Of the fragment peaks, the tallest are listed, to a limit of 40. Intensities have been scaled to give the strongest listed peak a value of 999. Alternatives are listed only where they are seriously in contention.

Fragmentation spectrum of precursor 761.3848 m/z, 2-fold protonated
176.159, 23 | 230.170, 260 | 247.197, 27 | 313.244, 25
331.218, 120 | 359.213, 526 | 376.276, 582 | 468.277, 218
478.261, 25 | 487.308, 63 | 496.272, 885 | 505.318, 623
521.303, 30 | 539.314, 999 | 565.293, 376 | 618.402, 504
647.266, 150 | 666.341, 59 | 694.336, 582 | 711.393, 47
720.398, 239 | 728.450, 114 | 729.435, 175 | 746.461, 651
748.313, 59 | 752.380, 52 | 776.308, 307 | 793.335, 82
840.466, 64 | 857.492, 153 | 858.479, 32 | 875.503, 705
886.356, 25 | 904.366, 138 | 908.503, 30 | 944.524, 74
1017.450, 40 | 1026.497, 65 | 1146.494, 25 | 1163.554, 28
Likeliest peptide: [TMT6plex]-EHC[Trioxidation]EQLEK[TMT6plex]
P(correct): 90%
Chemical formula: C57[13C]8H106N14[15N]2O23S | Error: +0.3 ppm | Explained intensity: 71% | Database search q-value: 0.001 | Observed mass: 1520.755 Da | Order not fixed by the main ion series: none
Peaks accounted for: 376.276 = y1 | 505.318 = y2 | 618.402 = y3 | 746.461 = y4 | 875.503 = y5 | 1026.497 = y6 | 1163.554 = y7 | 359.213 = b1 | 496.272 = b2 | 647.266 = b3 | 776.308 = b4 | 904.366 = b5 | 1017.450 = b6 | 1146.494 = b7 | 487.308 = y2-H2O | 728.450 = y4-H2O | 729.435 = y4-NH3 | 857.492 = y5-H2O | 858.479 = y5-NH3 | 478.261 = b2-H2O | 886.356 = b5-H2O | 331.218 = a1 | 468.277 = a2 | 748.313 = a4 | 752.380 = prec-H2O(2+) | 230.170 = whole tag

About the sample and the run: The sample comes from Mus musculus. Conditions of this sample: strain: C57BL/6J; material: quadriceps muscle; extract: TiO2 phosphopeptide enrichment (acetyl-lysine flow-through); sex: female; mixed groups: young, aged, aged + Corylin, pooled reference. Proteins were cut into peptides with trypsin. Instrument: Orbitrap Fusion Lumos.